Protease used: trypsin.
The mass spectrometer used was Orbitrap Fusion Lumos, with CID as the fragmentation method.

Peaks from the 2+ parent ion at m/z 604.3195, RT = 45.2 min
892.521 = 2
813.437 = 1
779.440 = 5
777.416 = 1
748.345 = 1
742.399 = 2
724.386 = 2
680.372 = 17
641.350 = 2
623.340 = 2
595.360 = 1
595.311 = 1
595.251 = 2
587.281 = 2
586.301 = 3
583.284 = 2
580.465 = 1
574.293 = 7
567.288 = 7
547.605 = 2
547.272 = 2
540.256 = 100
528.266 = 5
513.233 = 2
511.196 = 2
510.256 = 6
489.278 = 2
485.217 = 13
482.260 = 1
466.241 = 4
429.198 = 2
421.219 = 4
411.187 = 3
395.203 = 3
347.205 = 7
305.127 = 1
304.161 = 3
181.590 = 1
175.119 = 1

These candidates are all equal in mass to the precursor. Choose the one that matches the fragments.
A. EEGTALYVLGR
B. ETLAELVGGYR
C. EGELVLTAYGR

C fits best. How many b and y ions match? 2 for A, 4 for B and 12 for C.

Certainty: 99%
Matched peaks:
  175.119 y1
  395.203 y3
  411.187 b4-H2O
  429.198 b4
  466.241 y4
  510.256 b5-H2O
  528.266 b5
  567.288 y5
  595.311 precursor-H2O++
  623.340 b6-H2O
  641.350 b6
  680.372 y6
  724.386 b7-H2O
  742.399 b7
  779.440 y7
  813.437 b8
  892.521 y8